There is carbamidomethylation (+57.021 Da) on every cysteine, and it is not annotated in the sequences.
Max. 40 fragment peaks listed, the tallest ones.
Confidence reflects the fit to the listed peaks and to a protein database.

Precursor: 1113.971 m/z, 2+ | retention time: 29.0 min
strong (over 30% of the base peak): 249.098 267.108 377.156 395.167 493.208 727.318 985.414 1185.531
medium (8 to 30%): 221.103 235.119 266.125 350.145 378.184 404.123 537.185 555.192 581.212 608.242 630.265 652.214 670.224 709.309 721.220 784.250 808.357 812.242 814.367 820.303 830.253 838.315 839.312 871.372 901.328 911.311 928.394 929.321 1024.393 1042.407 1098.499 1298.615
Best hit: EHQCDCVISLGGGSPHDCAK
Reliability: 0.99
Not ruled out: nothing close
Monoisotopic mass: 2225.9252 Da | Share of listed intensity explained: 89% | Bonds covered: 15 of 19 | Source protein: Probable alcohol dehydrogenase (PMI0657, B4ESZ6) | Residues: 86-105 | Species: Proteus mirabilis | Precursor neutral mass: 2225.927 Da | Order taken from the database: E1-H2, G13-S14, C18-K20
Fragment annotation: int PH at 235.119, b2-H2O at 249.098, int HQ at 266.125, b2 at 267.108, int PHD at 350.145, b3-H2O at 377.156, y3 at 378.184, b3 at 395.167, int QCD at 404.123, y4 at 493.208, b4-H2O at 537.185, b4 at 555.192, int PHDCA at 581.212, y5 at 630.265, b5-H2O at 652.214, b5 at 670.224, y6-H2O at 709.309, y6 at 727.318, b6-H2O at 812.242, b6 at 830.253, y8 at 871.372, a7 at 901.328, b7-H2O at 911.311, y9 at 928.394, b7 at 929.321, y10 at 985.414, b8-H2O at 1024.393, b8 at 1042.407, y11 at 1098.499, y12 at 1185.531, y13 at 1298.615

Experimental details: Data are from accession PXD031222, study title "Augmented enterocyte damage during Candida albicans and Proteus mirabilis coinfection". Species in the dataset: Candida albicans and Proteus mirabilis HI4320. Sample conditions: strain: HI4320; medium: KBM cell culture medium; treatment: none (unconditioned medium); time: 5 h. Proteolysis was carried out with trypsin. Spectra were acquired on Q Exactive HF.